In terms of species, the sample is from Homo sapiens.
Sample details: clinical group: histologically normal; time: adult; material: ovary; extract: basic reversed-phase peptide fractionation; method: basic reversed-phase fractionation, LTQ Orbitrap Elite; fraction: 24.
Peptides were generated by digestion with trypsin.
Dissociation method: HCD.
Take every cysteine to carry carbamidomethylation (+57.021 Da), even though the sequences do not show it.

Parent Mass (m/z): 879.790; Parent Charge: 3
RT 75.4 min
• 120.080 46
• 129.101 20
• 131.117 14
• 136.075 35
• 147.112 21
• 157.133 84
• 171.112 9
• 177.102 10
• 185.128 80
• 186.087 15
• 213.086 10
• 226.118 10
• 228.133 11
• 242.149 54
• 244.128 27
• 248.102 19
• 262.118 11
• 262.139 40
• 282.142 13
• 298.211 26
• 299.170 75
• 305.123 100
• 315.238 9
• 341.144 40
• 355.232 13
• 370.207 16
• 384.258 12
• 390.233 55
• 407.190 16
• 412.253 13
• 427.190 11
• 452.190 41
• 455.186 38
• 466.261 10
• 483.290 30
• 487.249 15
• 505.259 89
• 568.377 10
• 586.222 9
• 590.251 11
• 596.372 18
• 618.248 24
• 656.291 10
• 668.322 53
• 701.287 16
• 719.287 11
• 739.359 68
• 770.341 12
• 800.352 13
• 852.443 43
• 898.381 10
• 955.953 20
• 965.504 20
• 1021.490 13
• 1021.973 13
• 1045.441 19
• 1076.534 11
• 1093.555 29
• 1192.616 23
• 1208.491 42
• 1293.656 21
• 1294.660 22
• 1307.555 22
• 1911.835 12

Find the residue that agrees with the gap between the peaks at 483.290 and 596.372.
The step is 113.082; leucine or isoleucine (L/I) has residue mass 113.084 and matches it.

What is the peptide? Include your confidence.
AIIQGLMPDQNYTVQIIAYN[Deamidated]KDK
Confidence: 0.99
Next best: none

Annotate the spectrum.
y1-H2O (129.101); immonium Y (136.075); y1 (147.112); a2 (157.133); int(GL) (171.112); b2 (185.128); int(QG) (186.087); int(PD) (213.086); int(VQ) (228.133); int(IQ) (242.149); y2-H2O (244.128); y2 (262.139); b3 (298.211); int(IQG) (299.170); int(PDQ) (341.144); int(IIQ) (355.232); y3 (390.233); int(YN[Deamidated]K) (407.190); int(IIQG) (412.253); int(PDQN) (455.186); b5-NH3 (466.261); b5 (483.290); y4-H2O (487.249); y4 (505.259); a6 (568.377); b6 (596.372); int(PDQNY) (618.248); y5 (668.322); y6 (739.359); y7 (852.443); y17 2+ (1021.490)

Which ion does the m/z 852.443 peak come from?
Identity of m/z 852.443: y7 - the last 7 residues (IAYNKDK), charge 1+.

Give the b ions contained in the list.
b2, b3, b5 and b6.

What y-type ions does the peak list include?
y1, y2, y3, y4, y5, y6, y7 and y17.